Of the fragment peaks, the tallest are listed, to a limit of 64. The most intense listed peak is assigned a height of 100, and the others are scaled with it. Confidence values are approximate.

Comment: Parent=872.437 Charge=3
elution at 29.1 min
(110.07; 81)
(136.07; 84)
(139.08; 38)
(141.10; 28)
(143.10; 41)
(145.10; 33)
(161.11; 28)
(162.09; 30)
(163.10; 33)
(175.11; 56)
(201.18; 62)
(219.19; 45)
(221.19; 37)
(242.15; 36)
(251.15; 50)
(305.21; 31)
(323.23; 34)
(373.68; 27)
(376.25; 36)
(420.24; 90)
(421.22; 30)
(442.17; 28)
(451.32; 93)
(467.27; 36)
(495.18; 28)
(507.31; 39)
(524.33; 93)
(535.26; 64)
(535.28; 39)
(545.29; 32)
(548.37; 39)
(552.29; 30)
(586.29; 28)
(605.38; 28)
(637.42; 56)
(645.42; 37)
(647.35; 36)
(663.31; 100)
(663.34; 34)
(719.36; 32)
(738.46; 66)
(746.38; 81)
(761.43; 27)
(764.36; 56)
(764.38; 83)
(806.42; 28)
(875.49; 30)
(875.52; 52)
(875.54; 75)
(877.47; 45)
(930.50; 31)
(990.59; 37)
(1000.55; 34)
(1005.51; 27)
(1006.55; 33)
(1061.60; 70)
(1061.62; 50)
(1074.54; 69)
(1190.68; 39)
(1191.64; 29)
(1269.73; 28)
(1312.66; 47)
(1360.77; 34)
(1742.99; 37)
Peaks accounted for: y4 = 524.33; y5 = 637.42; y6 = 738.46; y7 = 875.52; y9 = 1061.60; b1 = 420.24; b2 = 535.28; b3 = 663.31; b4 = 764.38; b5 = 877.47; b6 = 1005.51; y4-NH3 = 507.31; b7-H2O = 1074.54; immonium H = 110.07
Suggested sequence: [iTRAQ8plex]-DDQTLQSYGLEADHTIHLVR
Certainty: firm
Close rivals: none in contention
Modified residues: an iTRAQ 8-plex tag on the N-terminus; Elemental formula: C106[13C]7H179N32[15N]O38; Theoretical neutral mass: 2614.3294 Da; Explained intensity: 31%; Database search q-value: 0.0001; Neutral mass: 2614.289 Da; Residues whose order the peaks leave open: S7-E11, A12-D13, H17-R20

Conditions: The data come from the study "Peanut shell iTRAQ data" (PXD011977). Origin (species): Arachis hypogaea. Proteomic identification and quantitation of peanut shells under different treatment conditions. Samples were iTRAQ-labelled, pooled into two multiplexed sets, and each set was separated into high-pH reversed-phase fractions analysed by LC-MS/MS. Sample details: run type: fraction series; material: shell; extract: high-pH reversed-phase peptide fraction; itraq channels: mixed treatment conditions. Proteins were proteolysed with trypsin. Recorded on TripleTOF 5600.